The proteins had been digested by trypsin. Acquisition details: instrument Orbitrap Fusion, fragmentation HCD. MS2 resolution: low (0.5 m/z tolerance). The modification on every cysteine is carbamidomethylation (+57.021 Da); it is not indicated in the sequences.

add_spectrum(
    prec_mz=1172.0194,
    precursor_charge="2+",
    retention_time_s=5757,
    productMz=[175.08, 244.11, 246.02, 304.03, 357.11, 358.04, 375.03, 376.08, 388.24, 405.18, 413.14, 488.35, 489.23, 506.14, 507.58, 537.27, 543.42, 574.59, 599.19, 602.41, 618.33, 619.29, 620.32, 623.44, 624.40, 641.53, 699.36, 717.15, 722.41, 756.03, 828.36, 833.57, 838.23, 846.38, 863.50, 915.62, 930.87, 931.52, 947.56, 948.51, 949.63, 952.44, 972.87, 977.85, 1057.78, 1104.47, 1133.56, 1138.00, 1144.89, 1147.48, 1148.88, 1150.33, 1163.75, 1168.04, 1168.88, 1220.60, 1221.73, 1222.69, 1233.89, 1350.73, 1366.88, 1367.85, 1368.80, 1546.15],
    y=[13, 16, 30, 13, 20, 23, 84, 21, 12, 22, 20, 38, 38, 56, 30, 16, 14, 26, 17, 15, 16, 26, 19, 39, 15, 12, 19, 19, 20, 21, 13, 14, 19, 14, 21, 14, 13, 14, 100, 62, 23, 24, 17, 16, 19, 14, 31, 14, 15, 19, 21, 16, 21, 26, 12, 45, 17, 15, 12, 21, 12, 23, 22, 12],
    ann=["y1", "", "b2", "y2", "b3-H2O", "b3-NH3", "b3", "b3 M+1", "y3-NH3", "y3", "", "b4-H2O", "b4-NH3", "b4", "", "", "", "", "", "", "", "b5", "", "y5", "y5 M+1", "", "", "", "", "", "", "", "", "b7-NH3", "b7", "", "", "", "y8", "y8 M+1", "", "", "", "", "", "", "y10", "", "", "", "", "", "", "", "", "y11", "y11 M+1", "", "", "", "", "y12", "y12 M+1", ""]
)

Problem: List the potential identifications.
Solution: {"MNEMIEDIFSGEPNLSMTER": "99%"}

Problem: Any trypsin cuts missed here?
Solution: No missed cleavages.